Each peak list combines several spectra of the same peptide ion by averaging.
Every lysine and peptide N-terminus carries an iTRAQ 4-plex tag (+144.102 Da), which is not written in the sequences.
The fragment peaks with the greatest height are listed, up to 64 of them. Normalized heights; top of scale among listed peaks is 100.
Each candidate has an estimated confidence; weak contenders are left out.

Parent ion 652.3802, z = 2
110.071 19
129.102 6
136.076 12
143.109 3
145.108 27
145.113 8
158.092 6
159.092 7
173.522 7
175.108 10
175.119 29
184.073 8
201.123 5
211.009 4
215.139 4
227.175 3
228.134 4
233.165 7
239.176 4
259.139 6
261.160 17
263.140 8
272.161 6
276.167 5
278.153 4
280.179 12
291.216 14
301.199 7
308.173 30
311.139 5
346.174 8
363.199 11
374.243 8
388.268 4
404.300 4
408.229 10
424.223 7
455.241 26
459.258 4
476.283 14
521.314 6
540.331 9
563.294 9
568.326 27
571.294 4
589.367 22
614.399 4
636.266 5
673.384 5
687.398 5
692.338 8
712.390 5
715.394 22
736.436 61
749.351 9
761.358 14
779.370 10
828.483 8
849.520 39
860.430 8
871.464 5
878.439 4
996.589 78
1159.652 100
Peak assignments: y1 175.119, y2 276.167, y3 363.199, y4 476.283, y5 589.367, y6 736.436, y7 849.520, y8 996.589, b1 308.173, b2 455.241, b3 568.326, b4 715.394, b5 828.483, y1-17 158.092, y2-17 259.139, y3-17 346.174, y4-17 459.258, a1 280.179, a3 540.331, a4 687.398, internal LS 201.123, internal LL 227.175, internal FI-28 233.165, internal FI 261.160, internal IFL 374.243, internal FIF 408.229, internal FIFL 521.314, immonium Y 136.076, whole tag 145.108
Peptide call: YFIFLLSTR (high)
Modifications: only the fixed ones | Bonds covered: 8 of 8

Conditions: Derived from Plasmodium falciparum. Fragmented using HCD.